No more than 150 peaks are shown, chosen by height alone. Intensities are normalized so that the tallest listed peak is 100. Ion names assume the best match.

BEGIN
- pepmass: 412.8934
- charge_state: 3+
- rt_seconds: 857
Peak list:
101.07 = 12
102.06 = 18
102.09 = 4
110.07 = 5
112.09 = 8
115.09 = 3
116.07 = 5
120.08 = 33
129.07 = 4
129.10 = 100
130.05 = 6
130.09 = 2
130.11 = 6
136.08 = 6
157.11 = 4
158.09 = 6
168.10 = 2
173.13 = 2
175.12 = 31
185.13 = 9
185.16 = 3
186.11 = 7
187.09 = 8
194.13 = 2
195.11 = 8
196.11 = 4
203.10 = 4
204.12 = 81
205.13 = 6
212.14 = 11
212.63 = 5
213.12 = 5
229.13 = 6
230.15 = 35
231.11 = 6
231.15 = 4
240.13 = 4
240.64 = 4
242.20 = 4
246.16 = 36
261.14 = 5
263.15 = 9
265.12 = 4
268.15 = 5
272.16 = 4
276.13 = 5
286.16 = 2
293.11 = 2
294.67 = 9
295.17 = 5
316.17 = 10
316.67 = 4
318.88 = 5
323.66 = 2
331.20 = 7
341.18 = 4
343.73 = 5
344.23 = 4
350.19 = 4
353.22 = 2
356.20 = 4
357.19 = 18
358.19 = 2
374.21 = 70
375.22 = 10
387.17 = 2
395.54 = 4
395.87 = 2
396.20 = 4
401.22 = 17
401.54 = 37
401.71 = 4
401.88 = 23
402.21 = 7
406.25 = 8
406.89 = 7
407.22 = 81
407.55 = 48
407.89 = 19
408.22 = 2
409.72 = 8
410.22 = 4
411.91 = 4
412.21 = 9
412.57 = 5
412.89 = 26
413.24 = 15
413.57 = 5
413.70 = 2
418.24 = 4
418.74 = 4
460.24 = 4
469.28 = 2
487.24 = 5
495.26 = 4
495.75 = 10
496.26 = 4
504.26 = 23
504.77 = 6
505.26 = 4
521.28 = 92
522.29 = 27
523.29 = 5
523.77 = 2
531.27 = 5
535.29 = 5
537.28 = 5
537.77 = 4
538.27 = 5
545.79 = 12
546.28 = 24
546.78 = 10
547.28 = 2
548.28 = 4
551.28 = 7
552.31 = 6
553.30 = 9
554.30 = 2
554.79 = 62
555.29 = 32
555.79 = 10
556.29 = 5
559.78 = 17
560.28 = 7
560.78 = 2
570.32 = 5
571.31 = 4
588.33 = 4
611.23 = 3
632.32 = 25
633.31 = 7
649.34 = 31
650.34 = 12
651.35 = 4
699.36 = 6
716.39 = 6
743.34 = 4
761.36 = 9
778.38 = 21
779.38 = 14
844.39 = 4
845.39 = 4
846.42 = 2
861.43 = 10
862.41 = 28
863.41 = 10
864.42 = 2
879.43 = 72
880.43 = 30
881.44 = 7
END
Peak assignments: 101.07 immonium Q; 102.06 immonium E; 112.09 immonium R-17; 120.08 immonium F; 157.11 y1-18; 158.09 y1-17; 175.12 y1; 212.14 b2-18; 213.12 b2-17; 229.13 y2-17; 230.15 b2; 231.15 b2 isotope; 246.16 y2; 261.14 y4^2; 276.13 int(QF); 294.67 b5^2; 295.17 b5^2 isotope; 331.20 int(TKT); 350.19 b6-17^2; 356.20 y3-18; 357.19 y3-17; 358.19 y3-17 isotope; 374.21 y3; 375.22 y3 isotope; 406.89 prec-18^3; 407.22 prec-17^3; 407.55 prec-17^3 isotope; 407.89 prec-17^3 2nd isotope; 408.22 prec-17^3 3rd isotope; 412.89 prec^3; 460.24 int(TKTE); 495.26 y8-18^2; 495.75 y8-17^2; 496.26 y8-17^2 isotope; 504.26 y8^2; 504.77 y8^2 isotope; 521.28 y4; 522.29 y4 isotope; 523.29 y4 2nd isotope; 545.79 y9-18^2; 546.28 y9-17^2; 546.78 y9-17^2 isotope; 547.28 y9-17^2 2nd isotope; 554.79 y9^2; 555.29 y9^2 isotope; 555.79 y9^2 2nd isotope; 556.29 y9^2 3rd isotope; 570.32 b5-18; 571.31 b5-17; 632.32 y5-17; 633.31 y5-17 isotope; 649.34 y5; 650.34 y5 isotope; 651.35 y5 2nd isotope; 699.36 b6-17; 716.39 b6; 761.36 y6-17; 778.38 y6; 779.38 y6 isotope; 861.43 y7-18; 862.41 y7-17; 863.41 y7-17 isotope; 864.42 y7-17 2nd isotope; 879.43 y7; 880.43 y7 isotope; 881.44 y7 2nd isotope
Possible identities:
  KTKTEQFQAR | 0.99
Modifications: none | Error: -3.1 ppm | Protein match: ESF1 homolog (ESF1, Q9H501) | Position in protein: 836-845 | Observed mass: 1235.658 Da

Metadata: The sample comes from Homo sapiens. Sample conditions: strain: HCC1143; material: cells; extract: HLA class I bound peptides (immunoprecipitation); method: Q Exactive. Fragmentation | HCD.